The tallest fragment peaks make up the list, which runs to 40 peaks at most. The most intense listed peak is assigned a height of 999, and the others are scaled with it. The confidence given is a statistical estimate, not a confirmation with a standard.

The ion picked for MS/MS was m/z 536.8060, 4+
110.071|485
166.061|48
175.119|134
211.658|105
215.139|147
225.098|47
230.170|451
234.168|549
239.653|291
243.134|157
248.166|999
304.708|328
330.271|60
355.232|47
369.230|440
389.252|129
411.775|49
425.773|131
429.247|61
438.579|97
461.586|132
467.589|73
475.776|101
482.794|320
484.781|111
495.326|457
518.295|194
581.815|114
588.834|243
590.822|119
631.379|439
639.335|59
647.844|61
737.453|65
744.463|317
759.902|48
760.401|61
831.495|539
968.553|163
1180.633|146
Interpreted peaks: y1 +R at 175.119 | y3 +TL at 389.252 | y4 +E at 518.295 | y5 +I at 631.379 | y6 +I at 744.463 | y7 +S at 831.495 | y8 +H at 968.553 | y8^2 at 484.781 | y10 +PD at 1180.633 | y10^2 at 590.822 | y11^2 +N at 647.844 | b2 +K(+229.16)H at 495.326 | b2^2 at 248.166 | b3^2 +L at 304.708 | b4 +E at 737.453 | b4^2 at 369.230 | b5^2 +I at 425.773 | b6^2 +N at 482.794 | b8^2 +PD at 588.834 | b9^3 +H at 438.579 | b10^3 +S at 467.589 | y8-H2O^2 at 475.776 | y10-H2O^2 at 581.815 | y11-NH3^2 at 639.335 | y13-H2O^2 at 759.902 | y13-NH3^2 at 760.401 | b2-NH3^2 at 239.653 | a1 at 330.271 | internal-TL at 215.139 | internal-HS at 225.098 | internal-LE at 243.134 | imm H at 110.071 | tag ion at 230.170
Likeliest peptide: K(+229.16)HLEINPDHSIIETLR (0.60); or (+229.16)-KHLEINPDHSIIETLR (0.35)
These differ only in where the modification sits.
Protein: Heat shock protein HSP 90-alpha (HSP90AA1, P07900) | Location: 632-647 | Organism: Homo sapiens | Observed mass: 2143.195 Da

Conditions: The sample was obtained from Homo sapiens. Sample conditions: material: cultured cells. The peptides result from digestion with trypsin. Peptides were fragmented with HCD and the spectra were recorded on Orbitrap Fusion Lumos.